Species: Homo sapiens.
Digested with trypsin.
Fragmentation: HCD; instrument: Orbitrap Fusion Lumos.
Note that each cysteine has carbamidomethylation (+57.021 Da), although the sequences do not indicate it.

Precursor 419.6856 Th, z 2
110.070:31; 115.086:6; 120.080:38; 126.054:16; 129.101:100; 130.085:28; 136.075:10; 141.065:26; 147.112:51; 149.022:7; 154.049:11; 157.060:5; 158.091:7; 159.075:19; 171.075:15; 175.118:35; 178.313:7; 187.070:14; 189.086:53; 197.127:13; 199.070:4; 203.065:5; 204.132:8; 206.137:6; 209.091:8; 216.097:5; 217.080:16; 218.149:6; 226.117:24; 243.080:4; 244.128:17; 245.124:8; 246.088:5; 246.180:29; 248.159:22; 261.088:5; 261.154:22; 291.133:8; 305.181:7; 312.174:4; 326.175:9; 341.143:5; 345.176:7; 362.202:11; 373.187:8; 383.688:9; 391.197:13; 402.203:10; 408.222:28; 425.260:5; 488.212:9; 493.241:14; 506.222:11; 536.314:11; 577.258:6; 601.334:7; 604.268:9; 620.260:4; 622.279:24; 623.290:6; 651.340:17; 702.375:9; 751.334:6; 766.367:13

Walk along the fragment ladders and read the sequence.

The precursor, m/z 419.6856 with charge state 2+, has neutral mass 837.357 Da.

The y ladder begins at 19.018 (water plus a proton) and is read from the C-terminus:
y1 147.112: +128.094 = K
y2 248.159: +101.047 = T
y3 362.202: +114.043 = N
y4 493.241: +131.039 = M
y5 622.279: +129.038 = E
Difference between MH+ and the last y ion: 216.08 = tentatively D + T, or E + S, order unknown

Sequence with mass gaps: (216.08 Da)EMNTK.

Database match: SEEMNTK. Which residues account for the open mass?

216.08: SE, 216.075 by calculation
Total: 837.354 Da calculated, 837.357 Da from the precursor.

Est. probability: 99%
Peak assignments:
ion	m/z
y1	147.112
y2	248.159
y3	362.202
y4	493.241
y5	622.279
b2	217.080
y1-18	129.101
y1-17	130.085
y3-17	345.176
y5-18	604.268
b2-18	199.070
a2	189.086